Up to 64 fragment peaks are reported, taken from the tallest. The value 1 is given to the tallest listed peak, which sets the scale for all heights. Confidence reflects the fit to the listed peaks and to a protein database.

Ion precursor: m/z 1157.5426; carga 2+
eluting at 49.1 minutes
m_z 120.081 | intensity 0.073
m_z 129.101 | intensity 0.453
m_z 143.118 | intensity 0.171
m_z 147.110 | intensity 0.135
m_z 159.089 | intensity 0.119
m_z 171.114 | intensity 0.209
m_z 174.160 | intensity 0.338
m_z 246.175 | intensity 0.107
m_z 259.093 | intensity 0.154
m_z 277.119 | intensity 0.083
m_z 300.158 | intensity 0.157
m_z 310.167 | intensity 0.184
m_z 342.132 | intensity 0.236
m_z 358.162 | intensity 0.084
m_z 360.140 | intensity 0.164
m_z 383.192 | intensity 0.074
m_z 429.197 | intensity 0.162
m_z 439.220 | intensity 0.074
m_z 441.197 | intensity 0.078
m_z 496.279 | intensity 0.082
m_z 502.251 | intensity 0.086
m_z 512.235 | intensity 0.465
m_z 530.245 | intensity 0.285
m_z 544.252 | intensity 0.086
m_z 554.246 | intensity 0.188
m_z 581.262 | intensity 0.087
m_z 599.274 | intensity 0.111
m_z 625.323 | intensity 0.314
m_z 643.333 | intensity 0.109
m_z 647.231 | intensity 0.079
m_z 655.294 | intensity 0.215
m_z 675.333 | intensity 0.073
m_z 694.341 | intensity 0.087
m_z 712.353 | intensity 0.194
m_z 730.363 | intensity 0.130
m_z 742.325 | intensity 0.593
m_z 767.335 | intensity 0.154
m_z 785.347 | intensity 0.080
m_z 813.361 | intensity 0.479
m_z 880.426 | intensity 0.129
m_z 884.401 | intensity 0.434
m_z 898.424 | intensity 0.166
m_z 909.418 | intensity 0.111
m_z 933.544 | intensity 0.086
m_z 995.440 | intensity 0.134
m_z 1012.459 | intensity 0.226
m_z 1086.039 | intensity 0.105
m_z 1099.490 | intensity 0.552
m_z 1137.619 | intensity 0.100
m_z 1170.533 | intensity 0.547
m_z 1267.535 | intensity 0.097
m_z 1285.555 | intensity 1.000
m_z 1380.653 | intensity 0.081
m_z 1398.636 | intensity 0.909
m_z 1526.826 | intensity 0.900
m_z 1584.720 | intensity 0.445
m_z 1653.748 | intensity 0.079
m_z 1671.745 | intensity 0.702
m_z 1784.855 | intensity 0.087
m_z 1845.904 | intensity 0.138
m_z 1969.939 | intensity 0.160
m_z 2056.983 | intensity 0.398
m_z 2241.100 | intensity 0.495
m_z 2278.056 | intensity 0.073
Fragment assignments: 147.11 y1 +K, 439.22 y3 +EY, 554.25 y4 +D, 655.29 y5 +T, 742.33 y6 +S, 813.36 y7 +A, 884.40 y8 +A, 1012.46 y9 +Q, 1099.49 y10 +S, 1170.53 y11 +A, 1285.56 y12 +D, 1398.64 y13 +L, 1584.72 y14 +W, 1671.75 y15 +S, 1784.86 y16 +I, 171.11 b2 +AV, 300.16 b3 +E, 429.20 b4 +E, 530.25 b5 +T, 643.33 b6 +I, 730.36 b7 +S, 129.10 y1-H2O, 995.44 y9-NH3, 1267.54 y12-H2O, 1653.75 y15-H2O, 512.24 b5-H2O, 625.32 b6-H2O, 712.35 b7-H2O, 898.42 b8-H2O, 143.12 a2, 502.25 a5, 259.09 internal EE, 342.13 internal EET-H2O, 358.16 internal VEE, 360.14 internal EET, 159.09 W immonium
First choice: AVEETISWLDASQAASTDEYK (confidence 0.99)
Modified residues: none | Theoretical neutral mass: 2313.0649 Da | Error: +2.5 ppm | Cleavages seen: 18 of 20 | Precursor neutral mass: 2313.071 Da

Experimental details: Digestion was done with trypsin.